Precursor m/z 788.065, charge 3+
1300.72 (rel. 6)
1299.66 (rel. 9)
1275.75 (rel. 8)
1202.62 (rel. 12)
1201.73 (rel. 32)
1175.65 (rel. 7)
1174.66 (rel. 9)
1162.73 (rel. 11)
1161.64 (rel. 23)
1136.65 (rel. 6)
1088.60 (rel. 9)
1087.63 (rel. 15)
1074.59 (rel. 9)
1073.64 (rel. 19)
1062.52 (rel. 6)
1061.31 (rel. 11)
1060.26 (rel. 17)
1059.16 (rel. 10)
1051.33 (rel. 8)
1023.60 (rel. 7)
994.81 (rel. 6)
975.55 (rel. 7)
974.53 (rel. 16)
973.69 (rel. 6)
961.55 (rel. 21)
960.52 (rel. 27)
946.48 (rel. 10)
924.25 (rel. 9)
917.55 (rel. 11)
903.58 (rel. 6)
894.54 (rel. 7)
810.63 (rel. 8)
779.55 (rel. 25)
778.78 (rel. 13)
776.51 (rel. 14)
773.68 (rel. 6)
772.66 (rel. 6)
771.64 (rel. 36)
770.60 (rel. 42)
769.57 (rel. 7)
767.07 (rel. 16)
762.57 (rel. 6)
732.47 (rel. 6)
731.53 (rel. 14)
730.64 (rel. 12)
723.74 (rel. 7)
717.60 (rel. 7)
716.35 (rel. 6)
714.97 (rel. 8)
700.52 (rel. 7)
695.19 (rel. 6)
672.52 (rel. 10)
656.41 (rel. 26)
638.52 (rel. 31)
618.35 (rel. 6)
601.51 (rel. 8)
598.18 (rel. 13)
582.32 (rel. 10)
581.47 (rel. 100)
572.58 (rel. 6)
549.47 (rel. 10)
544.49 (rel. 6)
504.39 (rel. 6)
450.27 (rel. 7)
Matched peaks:
  504.39 y4
  544.49 b10 2+
  581.47 y10 2+
  618.35 b5
  638.52 y11 2+
  695.19 y12 2+
  716.35 b6-NH3
  730.64 y13 2+
  731.53 y6
  732.47 y6 isotope
  903.58 b8
  917.55 y8
  974.53 b9
  975.55 b9 isotope
  1060.26 b19 2+
  1087.63 b10
  1088.60 b10 isotope
  1161.64 y10
  1162.73 y10 isotope
  1201.73 b11
  1202.62 b11 isotope
  1275.75 y11
Candidate peptides:
#1 FVQDKDGLAINPM[Oxidation]GENIM[Oxidation]LPK: 0.99
PTMs: oxidation on M13 and oxidation on M18
Calculated mass: 2361.1709 Da
Explained intensity: 42%
Species: Butyrivibrio fibrisolvens
Precursor neutral mass: 2361.173 Da
Order taken from the database: F1-K5, D6-L8, P12-M13, G14-E15, N16-I17, M18-L19, P20-K21

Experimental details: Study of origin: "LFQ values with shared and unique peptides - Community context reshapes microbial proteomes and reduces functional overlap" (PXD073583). Experimental condition: medium: YCFA medium. Proteolysis was carried out with trypsin. How were the ions fragmented? By CID. MS2 resolution: low (0.5 m/z tolerance).